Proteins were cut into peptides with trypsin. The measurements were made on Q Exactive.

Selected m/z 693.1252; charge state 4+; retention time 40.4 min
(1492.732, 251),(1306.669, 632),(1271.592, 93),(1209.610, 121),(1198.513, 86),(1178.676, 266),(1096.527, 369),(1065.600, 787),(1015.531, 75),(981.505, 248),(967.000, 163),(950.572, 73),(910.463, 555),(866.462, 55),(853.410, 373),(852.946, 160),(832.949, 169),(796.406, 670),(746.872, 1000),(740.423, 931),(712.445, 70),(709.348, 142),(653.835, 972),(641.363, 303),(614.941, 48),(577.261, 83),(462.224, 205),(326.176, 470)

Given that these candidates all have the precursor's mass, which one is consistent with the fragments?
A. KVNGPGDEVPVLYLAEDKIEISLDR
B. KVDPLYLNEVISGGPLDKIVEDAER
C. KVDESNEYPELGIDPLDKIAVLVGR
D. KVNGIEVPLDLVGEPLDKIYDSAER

D. b and y ion matches: 0 for A, 0 for B, 0 for C and 19 for D.

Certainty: confident, 99%
Peak labels: 577.261 is y5+, 641.363 is b6+, 653.835 is y11++, 709.348 is y12-H2O++, 740.423 is b7+, 746.872 is y13++, 796.406 is y14++, 852.946 is y15++, 853.410 is y7+, 910.463 is y16++, 950.572 is b9+, 967.000 is y17++, 981.505 is y8+, 1015.531 is y18++, 1065.600 is b10+, 1096.527 is y9+, 1178.676 is b11+, 1209.610 is y10+, 1306.669 is y11+, 1492.732 is y13+